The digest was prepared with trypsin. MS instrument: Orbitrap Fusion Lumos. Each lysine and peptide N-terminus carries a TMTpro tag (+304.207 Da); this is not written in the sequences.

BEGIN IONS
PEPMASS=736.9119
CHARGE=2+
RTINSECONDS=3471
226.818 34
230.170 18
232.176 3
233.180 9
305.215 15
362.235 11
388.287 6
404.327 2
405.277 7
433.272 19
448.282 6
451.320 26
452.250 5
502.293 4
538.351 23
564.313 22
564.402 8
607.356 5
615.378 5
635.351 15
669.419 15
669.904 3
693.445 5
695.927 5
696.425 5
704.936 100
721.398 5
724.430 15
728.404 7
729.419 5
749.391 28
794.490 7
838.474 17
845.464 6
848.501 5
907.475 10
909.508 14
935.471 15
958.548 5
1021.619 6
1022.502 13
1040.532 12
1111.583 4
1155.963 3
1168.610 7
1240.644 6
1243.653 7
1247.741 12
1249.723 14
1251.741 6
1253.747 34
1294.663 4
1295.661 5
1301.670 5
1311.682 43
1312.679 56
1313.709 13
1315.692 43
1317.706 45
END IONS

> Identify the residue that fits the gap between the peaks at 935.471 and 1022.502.
For a gap of 87.031, the match is serine (S), with residue mass 87.032.

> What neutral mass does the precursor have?
1471.809 Da, found by subtracting 1.00728 from the m/z and multiplying the difference by 2.

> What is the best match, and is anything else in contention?
GAMANWSK
Reliability: high

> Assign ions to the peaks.
whole tag 305.215
b1 362.235
a2 405.277
b2 433.272
y1 451.320
y2 538.351
b3 564.313
a4 607.356
b4 635.351
a5 721.398
y3 724.430
p-NH3²⁺ 728.404
b5 749.391
y4 838.474
a6 907.475
y5 909.508
b6 935.471
b7 1022.502
y7 1111.583

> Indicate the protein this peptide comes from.
Putative short-chain dehydrogenase/reductase (Bd0506, Q6MQG2), residues 177 to 184.